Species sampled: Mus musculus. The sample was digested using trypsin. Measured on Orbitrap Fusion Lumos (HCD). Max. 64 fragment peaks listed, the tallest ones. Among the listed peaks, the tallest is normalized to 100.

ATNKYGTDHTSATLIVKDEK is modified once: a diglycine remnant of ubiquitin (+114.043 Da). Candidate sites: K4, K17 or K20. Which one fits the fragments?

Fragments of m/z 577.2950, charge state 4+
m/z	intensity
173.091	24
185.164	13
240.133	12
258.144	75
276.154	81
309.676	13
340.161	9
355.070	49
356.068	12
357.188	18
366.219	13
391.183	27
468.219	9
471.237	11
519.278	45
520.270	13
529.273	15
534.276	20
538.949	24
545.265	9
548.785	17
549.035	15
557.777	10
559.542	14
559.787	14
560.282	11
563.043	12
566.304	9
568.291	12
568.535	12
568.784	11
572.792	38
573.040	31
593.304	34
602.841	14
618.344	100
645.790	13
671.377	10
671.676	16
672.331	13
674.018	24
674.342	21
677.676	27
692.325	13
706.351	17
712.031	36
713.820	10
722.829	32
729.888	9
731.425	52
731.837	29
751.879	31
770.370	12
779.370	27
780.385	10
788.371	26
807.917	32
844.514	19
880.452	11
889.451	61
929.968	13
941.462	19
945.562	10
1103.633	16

Site assignment: K4 (ATNK(+114.04)YGTDHTSATLIVKDEK). On the basis of y5 at 618.344, y6 at 731.425 and y16²⁺ at 889.451, the site that fits is K4, not K17. On the basis of y2 at 276.154, y5 at 618.344 and y16²⁺ at 889.451, the site that fits is K4, not K20.

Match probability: 99%
Fragment ions:
m/z 276.154: y2
m/z 391.183: y3
m/z 519.278: y4
m/z 618.344: y5
m/z 309.676: y5²⁺
m/z 731.425: y6
m/z 366.219: y6²⁺
m/z 844.514: y7
m/z 945.562: y8
m/z 1103.633: y10
m/z 602.841: y11²⁺
m/z 671.377: y12²⁺
m/z 807.917: y15²⁺
m/z 538.949: y15³⁺
m/z 889.451: y16²⁺
m/z 593.304: y16³⁺
m/z 674.018: y17³⁺
m/z 712.031: y18³⁺
m/z 534.276: y18⁴⁺
m/z 173.091: b2
m/z 529.273: b4
m/z 645.790: b11²⁺
m/z 731.837: b13²⁺
m/z 788.371: b14²⁺
m/z 677.676: b18³⁺
m/z 258.144: y2-H2O
m/z 880.452: y16-H2O²⁺
m/z 722.829: b13-H2O²⁺
m/z 779.370: b14-H2O²⁺
m/z 572.792: precursor-H2O⁴⁺
m/z 573.040: precursor-NH3⁴⁺
m/z 357.188: internal NK(+114.04)